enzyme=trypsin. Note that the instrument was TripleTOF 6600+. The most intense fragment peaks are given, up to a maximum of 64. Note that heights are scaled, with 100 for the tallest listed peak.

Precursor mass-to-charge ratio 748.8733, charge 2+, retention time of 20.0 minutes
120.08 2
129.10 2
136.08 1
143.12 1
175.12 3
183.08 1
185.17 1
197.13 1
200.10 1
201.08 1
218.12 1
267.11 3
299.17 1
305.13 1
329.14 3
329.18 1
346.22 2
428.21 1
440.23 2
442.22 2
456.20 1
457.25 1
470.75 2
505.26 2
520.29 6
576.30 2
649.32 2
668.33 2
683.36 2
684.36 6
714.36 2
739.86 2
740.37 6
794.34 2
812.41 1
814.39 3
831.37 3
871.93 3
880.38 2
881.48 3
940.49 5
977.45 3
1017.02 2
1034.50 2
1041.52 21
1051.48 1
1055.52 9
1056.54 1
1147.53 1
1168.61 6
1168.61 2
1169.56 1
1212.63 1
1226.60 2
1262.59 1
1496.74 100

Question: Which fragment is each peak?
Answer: {"120.08": "immonium F", "175.12": "y1", "183.08": "b2-18", "201.08": "b2", "329.14": "b3", "470.75": "y7^2", "520.29": "y4", "668.33": "b6-17", "683.36": "y5", "684.36": "y11^2", "739.86": "precursor-18^2", "740.37": "precursor-17^2", "812.41": "y6", "814.39": "b7", "940.49": "y7", "977.45": "b8", "1055.52": "y8", "1168.61": "y9", "1496.74": "precursor"}

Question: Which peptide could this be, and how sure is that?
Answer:
1. (ac)-SAQLDKEYPTFR [almost certain]

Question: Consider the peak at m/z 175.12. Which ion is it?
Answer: What appears at m/z 175.12 is y1, namely the last residue (R), charge 1+.